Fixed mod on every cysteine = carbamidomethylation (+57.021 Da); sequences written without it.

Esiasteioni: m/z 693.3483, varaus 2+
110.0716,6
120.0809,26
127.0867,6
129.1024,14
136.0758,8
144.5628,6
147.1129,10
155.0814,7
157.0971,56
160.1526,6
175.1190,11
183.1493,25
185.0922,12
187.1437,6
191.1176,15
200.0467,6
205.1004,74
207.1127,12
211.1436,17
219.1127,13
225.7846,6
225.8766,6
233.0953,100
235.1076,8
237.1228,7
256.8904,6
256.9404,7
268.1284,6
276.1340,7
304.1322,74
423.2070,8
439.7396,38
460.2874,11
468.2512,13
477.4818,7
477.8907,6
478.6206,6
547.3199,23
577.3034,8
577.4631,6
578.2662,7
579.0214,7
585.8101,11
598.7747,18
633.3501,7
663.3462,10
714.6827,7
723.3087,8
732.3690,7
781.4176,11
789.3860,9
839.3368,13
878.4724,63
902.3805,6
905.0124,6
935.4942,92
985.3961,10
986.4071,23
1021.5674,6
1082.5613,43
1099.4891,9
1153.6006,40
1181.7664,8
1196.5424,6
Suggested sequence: TMAFGPSFSK[GG]AK
Estimated confidence: confident
Modified residues: a diglycine remnant of ubiquitin on K10
Precursor error: +0.8 ppm
Cleavages seen: 8 of 11
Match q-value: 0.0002
Organism: Phaffia rhodozyma
Stretches of unproven order: T1-M2, S7-F8, K10-A11
Assigned peaks:
immonium F	120.0809
GP-CO internal	127.0867
y1-H2O	129.1024
y1	147.1129
GP internal	155.0814
PS-CO internal	157.0971
PS internal	185.0922
AF-CO internal	191.1176
a2	205.1004
SF-CO internal	207.1127
AF internal	219.1127
b2	233.0953
SF internal	235.1076
a3	276.1340
b3	304.1322
y7++	439.7396
y3	460.2874
y8++	468.2512
y4	547.3199
y10++	577.3034
PSFSK[GG]A internal	732.3690
y6	781.4176
y7	878.4724
y8	935.4942
y9	1082.5613
y10	1153.6006

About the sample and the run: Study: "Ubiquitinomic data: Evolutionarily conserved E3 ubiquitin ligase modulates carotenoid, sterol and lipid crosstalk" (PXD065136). The origin of the sample is Phaffia rhodozyma. Conditions of this sample: strain: CBS 6938; genotype: wild type; material: cells; time: 12 h culture; extract: K-ε-GG ubiquitin remnant peptide enrichment. Proteolysis: trypsin. Fragmentation by HCD; spectra measured on Q Exactive HF-X.